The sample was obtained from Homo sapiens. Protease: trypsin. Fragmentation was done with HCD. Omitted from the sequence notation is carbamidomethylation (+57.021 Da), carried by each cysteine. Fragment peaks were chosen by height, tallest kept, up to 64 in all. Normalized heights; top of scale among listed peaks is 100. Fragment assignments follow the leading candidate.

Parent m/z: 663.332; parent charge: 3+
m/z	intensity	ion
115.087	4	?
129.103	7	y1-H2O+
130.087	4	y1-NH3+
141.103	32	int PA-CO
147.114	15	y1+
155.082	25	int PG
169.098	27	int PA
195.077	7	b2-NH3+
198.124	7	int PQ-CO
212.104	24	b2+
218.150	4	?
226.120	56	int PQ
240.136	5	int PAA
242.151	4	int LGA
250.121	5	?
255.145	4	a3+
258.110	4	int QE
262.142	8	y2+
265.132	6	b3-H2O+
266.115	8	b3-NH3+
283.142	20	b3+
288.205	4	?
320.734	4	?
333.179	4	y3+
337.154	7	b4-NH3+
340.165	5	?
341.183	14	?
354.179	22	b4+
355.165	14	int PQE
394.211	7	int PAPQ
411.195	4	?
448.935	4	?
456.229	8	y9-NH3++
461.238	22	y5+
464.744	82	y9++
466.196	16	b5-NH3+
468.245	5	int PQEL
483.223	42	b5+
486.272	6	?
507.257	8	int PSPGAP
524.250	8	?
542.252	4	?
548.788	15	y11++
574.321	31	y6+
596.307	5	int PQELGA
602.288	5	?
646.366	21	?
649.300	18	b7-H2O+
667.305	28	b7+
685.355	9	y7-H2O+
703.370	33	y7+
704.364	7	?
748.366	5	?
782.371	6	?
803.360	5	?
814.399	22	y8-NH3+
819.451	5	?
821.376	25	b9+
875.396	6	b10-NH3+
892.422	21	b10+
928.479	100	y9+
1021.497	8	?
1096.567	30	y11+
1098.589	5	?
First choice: NPAAEPSPGAPAPQELGAADK - 0.99
Modifications: none | Chemical formula: C85H134N24O31 | Residues the ladder does not order: N1-P2, P6-S7, P8-G9, P11-A12, P13-Q14, G17-A18